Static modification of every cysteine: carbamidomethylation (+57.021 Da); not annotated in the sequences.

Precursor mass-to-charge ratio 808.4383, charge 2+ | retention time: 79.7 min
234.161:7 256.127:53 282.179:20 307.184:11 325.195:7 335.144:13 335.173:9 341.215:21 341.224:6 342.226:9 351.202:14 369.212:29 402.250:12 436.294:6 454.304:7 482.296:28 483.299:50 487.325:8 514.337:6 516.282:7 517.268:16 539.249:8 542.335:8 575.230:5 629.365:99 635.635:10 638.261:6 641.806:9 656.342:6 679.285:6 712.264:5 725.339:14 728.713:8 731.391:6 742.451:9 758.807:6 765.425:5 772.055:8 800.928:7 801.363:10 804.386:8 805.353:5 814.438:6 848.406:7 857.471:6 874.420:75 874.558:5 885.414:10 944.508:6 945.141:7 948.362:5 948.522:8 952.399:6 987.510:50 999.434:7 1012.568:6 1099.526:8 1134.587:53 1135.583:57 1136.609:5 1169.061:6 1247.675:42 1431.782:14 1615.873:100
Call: SPAIIFIDEIDAVGR (99%)
Formula: C73H118N18O23 | Explained intensity: 67% | Bond coverage: 9 of 14 | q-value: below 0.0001 | Protein: ATP-dependent zinc metalloprotease FtsH (ftsH, A0A1J7BSN8) | Residues: 284-298 | Protein's organism: Flavobacterium johnsoniae | Observed mass: 1614.862 Da | Residues whose order the peaks leave open: S1-P2, E9-I10, A12-R15
Interpreted peaks: y4 = 402.250, y5 = 517.268, y8 = 874.420, y9 = 987.510, y10 = 1134.587, y11 = 1247.675, y13 = 1431.782, b3 = 256.127, b4 = 369.212, b5 = 482.296, b6 = 629.365, b7 = 742.451, b8 = 857.471, b4-H2O = 351.202, a4 = 341.215, a5 = 454.304, parent = 1615.873, internal PAI = 282.179, internal IIFI = 487.325, internal PAIIF = 542.335, y10 isotope = 1135.583

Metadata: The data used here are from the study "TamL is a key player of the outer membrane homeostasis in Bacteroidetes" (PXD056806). In terms of species, the sample is from Flavobacterium johnsoniae. Sample details: medium: CYE medium. Proteolysis: trypsin. What were the spectra measured on? timsTOF Pro.